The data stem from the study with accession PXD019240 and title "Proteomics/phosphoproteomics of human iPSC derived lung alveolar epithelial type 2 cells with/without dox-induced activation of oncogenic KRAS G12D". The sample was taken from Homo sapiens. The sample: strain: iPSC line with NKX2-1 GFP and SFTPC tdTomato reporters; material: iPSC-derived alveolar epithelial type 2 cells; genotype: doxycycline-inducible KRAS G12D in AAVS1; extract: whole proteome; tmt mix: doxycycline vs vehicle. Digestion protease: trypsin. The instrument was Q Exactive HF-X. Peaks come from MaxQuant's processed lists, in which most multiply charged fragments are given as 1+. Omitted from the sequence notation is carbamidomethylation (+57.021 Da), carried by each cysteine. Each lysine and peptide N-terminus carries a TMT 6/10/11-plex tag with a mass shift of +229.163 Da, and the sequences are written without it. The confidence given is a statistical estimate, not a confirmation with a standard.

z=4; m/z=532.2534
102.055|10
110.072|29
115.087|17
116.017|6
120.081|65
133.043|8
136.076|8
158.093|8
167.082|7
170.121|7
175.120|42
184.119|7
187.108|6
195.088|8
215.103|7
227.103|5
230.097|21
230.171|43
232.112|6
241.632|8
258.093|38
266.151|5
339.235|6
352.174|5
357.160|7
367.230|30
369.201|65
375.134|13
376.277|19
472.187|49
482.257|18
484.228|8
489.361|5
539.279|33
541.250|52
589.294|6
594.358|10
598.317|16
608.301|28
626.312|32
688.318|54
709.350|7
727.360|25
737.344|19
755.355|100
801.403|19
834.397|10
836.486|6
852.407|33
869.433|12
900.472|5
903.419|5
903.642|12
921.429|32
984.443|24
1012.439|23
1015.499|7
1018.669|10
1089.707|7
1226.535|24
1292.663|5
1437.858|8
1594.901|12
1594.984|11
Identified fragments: 755.355 is b_5, 369.201 is y_3, 120.081 is imm. F, 688.318 is y_6, 541.250 is y_5, 472.187 is int(PCVD), 230.171 is tag ion, 175.120 is y_1, 258.093 is int(PC), 539.279 is b_3, 852.407 is b_6, 626.312 is b_4, 367.230 is b_1, 110.072 is imm. H, 608.301 is b_4-H2O, 727.360 is a_5, 984.443 is a_7, 1226.535 is b_9, 1012.439 is b_7, 230.097 is int(PC-CO), 737.344 is b_5-H2O, 801.403 is y_7, 482.257 is b_2, 598.317 is a_4, 375.134 is int(CVD), 834.397 is b_6-H2O, 102.055 is imm. E, 158.093 is y_1-NH3, 195.088 is int(GH), 484.228 is y_4, 133.043 is imm. C(cam), 241.632 is b_2++, 357.160 is int(PCV), 1015.499 is y_9, 215.103 is int(VD), 184.119 is b_1++, 187.108 is int(VD-CO), 339.235 is a_1, 352.174 is y_3-NH3, 900.472 is y_8, 227.103 is int(EP)
Potential peptides:
  HDGSEPCVDVLFGDGHR 99%
Molecular formula: C87[13C]4H137N26[15N]O30S
Error: -0.2 ppm
Explained intensity: 82%
Bond coverage: 15 of 16
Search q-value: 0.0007
Source protein: Large ribosomal subunit protein mL53 (MRPL53, Q96EL3)
Protein positions: 57-73
Protein's organism: Homo sapiens
Measured neutral mass: 2124.984 Da